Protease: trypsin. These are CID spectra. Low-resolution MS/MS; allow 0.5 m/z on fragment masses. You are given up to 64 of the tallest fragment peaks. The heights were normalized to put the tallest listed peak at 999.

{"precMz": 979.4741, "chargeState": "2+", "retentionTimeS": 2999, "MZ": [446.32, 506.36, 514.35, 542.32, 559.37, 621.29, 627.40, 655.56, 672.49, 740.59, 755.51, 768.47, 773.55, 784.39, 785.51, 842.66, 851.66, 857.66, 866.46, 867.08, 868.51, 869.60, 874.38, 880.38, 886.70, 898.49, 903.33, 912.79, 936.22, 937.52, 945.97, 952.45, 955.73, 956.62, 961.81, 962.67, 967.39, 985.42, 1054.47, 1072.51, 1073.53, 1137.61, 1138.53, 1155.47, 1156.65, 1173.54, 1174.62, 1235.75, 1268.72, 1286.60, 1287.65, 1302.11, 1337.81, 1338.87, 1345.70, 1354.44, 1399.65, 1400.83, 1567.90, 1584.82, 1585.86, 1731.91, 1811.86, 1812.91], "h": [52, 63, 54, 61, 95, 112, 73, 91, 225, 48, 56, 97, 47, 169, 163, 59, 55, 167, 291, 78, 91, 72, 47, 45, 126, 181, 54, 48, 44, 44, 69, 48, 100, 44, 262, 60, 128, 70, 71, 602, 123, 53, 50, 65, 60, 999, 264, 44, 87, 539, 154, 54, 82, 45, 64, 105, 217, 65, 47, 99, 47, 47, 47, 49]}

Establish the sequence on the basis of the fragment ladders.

Precursor at m/z 979.4741 and 2+, hence neutral mass 1956.934 Da.

Beginning at water plus a proton (19.018), read the y ions from the C-terminus:
y(n) 506.36: +487.34 = an unresolved gap
y(n) 621.29: +114.93 = D
y(n) 784.39: +163.10 = Y
y(n) 898.49: +114.10 = N
y(n) 985.42: +86.93 = S
y(n) 1072.51: +87.09 = S
y(n) 1173.54: +101.03 = T
y(n) 1286.60: +113.06 = L/I
y(n) 1399.65: +113.05 = L/I
y(n) 1584.82: +185.17 = a mass that would fit A + N, or G + K/Q
y(n) 1731.91: +147.09 = F
How far from the last y ion to MH+? 226.03 = a mass that would fit E + P, or L/I + L/I

b series from the N-terminal end, starting value H+ (1.007):
b(n) 559.37: +558.36 = an unresolved gap
b(n) 672.49: +113.12 = L/I
b(n) 886.70: +214.21 = a mass that would fit D + V, or L/I + T
b(n) 1337.81: +451.11 = an unresolved gap
b(n) 1567.90: +230.09 = a mass that would fit D + D, or E + T, or M + V
b(n) 1811.86: +243.96 = a mass that would fit D + E, or F + P, or L/I + M, or M(+15.99) + P
MH+ - H2O - last b ion: 128.07 = K/Q

The complement of y 506.36 lies 115.31 from b 1567.90: D

These singly charged ions give only part of the sequence: (226.03 Da)F(185.17 Da)LLTSSNYDD(243.96 Da)(K/Q). Leu and Ile weigh the same, so both are written L.

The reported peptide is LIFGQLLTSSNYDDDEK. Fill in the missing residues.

- LI: calculated 226.168, observed 226.03
- GQ: calculated 185.080, observed 185.17
- DE: calculated 244.070, observed 243.96
The whole peptide comes to 1956.932 Da, against 1956.934 measured.

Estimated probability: 0.99
Interpreted peaks:
m/z 506.36: y4
m/z 542.32: b5-17
m/z 559.37: b5
m/z 621.29: y5
m/z 655.56: b6-17
m/z 672.49: b6
m/z 755.51: y13-18^2
m/z 768.47: b7-17
m/z 784.39: y6
m/z 857.66: y15-18^2
m/z 866.46: y15^2
m/z 868.51: b8-18
m/z 880.38: y7-18
m/z 886.70: b8
m/z 898.49: y7
m/z 955.73: b9-18
m/z 967.39: y8-18
m/z 985.42: y8
m/z 1054.47: y9-18
m/z 1072.51: y9
m/z 1073.53: y9+i
m/z 1155.47: y10-18
m/z 1173.54: y10
m/z 1174.62: y10+i
m/z 1286.60: y11
m/z 1287.65: y11+i
m/z 1337.81: b12
m/z 1338.87: b12+i
m/z 1399.65: y12
m/z 1400.83: y12+i
m/z 1567.90: b14
m/z 1584.82: y14
m/z 1585.86: y14+i
m/z 1731.91: y15
m/z 1811.86: b16
m/z 1812.91: b16+i